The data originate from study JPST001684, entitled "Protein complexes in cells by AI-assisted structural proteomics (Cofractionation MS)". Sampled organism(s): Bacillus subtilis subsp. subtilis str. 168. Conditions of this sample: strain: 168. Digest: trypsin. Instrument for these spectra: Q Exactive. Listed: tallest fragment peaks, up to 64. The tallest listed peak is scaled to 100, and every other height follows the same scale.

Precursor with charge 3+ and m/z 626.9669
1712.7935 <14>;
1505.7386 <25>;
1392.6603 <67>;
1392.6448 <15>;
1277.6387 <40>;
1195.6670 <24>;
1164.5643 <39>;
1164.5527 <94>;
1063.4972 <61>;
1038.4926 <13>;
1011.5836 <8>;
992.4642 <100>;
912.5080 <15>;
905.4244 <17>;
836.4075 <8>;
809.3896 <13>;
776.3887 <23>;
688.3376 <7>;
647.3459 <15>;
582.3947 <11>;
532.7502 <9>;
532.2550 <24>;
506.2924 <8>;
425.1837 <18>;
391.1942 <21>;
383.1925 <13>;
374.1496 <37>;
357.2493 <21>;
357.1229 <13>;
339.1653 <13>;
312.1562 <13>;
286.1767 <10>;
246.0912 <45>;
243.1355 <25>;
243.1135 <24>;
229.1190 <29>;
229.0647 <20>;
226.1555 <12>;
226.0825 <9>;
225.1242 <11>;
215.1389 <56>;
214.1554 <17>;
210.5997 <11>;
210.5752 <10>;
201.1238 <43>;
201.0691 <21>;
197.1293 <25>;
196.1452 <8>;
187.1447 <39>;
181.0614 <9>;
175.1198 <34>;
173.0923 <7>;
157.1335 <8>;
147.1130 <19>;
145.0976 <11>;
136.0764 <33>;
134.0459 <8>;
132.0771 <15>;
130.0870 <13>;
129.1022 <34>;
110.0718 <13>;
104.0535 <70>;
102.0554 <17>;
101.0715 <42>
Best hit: MNQIDITASEEQKSER, firm
PTMs: none | Elemental formula: C75H127N23O31S | Error: -0.0 ppm | Backbone bonds with an ion: 12 of 15 | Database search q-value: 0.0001 | From protein: Uncharacterized RNA pseudouridine synthase YlyB (ylyB, Q45480) | Species: Bacillus subtilis
Ions assigned:
101.0715  Imm-Q
102.0554  Imm-E
104.0535  Imm-M
145.0976  internal-TA-CO
173.0923  internal-TA
175.1198  y1
187.1447  internal-IT-CO
197.1293  internal-IT-H2O
201.1238  internal-ID-CO
215.1389  internal-IT
229.0647  b2-NH3
229.1190  internal-ID
246.0912  b2
286.1767  internal-ITA
357.1229  b3-NH3
374.1496  b3
391.1942  y3
532.2550  y9^2
647.3459  y5
776.3887  y6
905.4244  y7
992.4642  y8
1063.4972  y9
1164.5527  y10
1277.6387  y11
1392.6603  y12
1505.7386  y13